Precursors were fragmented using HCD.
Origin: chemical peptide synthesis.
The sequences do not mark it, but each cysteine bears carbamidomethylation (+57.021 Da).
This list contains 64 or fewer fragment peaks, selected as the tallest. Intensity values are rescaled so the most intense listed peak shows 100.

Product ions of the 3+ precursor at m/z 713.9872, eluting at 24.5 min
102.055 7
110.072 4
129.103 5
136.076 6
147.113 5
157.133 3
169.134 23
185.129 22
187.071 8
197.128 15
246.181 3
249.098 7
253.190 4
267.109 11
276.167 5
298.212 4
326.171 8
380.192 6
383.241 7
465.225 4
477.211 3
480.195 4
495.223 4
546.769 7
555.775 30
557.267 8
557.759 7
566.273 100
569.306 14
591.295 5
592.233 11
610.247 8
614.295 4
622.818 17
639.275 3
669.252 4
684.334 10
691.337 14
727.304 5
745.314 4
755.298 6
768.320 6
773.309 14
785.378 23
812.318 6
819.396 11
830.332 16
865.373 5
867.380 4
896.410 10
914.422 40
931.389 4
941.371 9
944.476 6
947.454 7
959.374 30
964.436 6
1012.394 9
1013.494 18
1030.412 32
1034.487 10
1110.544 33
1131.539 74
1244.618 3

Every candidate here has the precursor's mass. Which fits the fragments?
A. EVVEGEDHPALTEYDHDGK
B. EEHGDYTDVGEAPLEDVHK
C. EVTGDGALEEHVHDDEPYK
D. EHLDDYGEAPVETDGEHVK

Option D: EHLDDYGEAPVETDGEHVK. The number of matched b and y ions is 1 for A, 2 for B, 2 for C and 20 for D.

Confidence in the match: 0.99
Matched peaks: y1 147.11, y2 246.18, y3 383.24, y5 569.31, y6 684.33, y7 785.38, y8 914.42, y9 1013.49, y10 1110.54, y10^2+ 555.78, y11^2+ 591.30, b2 267.11, b3 380.19, b4 495.22, b5 610.25, b6 773.31, b7 830.33, b8 959.37, b8^2+ 480.20, b9 1030.41, y1-H2O 129.10, y8-H2O 896.41, y10-H2O^2+ 546.77, b2-H2O 249.10, b4-H2O 477.21, b5-H2O 592.23, b6-H2O 755.30, b7-H2O 812.32, b8-H2O 941.37, b9-H2O 1012.39, a1 102.06, a6 745.31, int(PV-CO) 169.13, int(GE) 187.07, int(PV) 197.13, int(PVE) 326.17, Imm-H 110.07, Imm-Y 136.08